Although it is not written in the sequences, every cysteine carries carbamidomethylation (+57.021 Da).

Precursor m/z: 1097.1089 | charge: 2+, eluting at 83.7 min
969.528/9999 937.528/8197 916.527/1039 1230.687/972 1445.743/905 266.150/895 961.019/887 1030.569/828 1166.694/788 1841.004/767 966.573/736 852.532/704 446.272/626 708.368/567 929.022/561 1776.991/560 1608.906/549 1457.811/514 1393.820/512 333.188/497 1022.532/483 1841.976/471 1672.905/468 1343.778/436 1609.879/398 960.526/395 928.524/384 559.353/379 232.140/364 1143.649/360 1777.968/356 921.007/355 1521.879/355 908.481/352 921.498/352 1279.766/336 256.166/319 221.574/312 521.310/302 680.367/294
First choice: VGVPPASQNLSINPM[Oxidation]LLLTGR [99%]
Formula: C96H165N27O29S | Calculated monoisotopic mass: 2192.1987 Da | Explained intensity: 86% | From protein: All-trans-retinol dehydrogenase [NAD(+)] ADH1B (ADH1B, P00325) | Protein positions: 293-313 | Organism: Homo sapiens | Precursor neutral mass: 2192.203 Da | Order not shown by the fragments: V1-V3, P5-A6, S7-Q8, P14-L16, G20-R21
Identified fragments: 969.528 (y18²⁺); 937.528 (y18-CH4SO²⁺); 916.527 (y8); 1230.687 (y11); 266.150 (int PPA); 961.019 (y18-NH3²⁺); 1030.569 (y9); 1166.694 (y11-CH4SO); 1841.004 (y17); 966.573 (y9-CH4SO); 852.532 (y8-CH4SO); 446.272 (y4); 1776.991 (y17-CH4SO); 1608.906 (y15-CH4SO); 1457.811 (y13); 1393.820 (y13-CH4SO); 333.188 (y3); 1672.905 (y15); 1343.778 (y12); 960.526 (y18-H2O²⁺); 559.353 (y5); 232.140 (y2); 1143.649 (y10); 921.007 (y17²⁺); 1521.879 (y14-CH4SO); 1279.766 (y12-CH4SO); 256.166 (b3); 521.310 (b6)

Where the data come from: The sample under study is from Homo sapiens. The sample: material: liver tissue; method: LC-MS/MS, Q Exactive HF. Fragmentation type: HCD.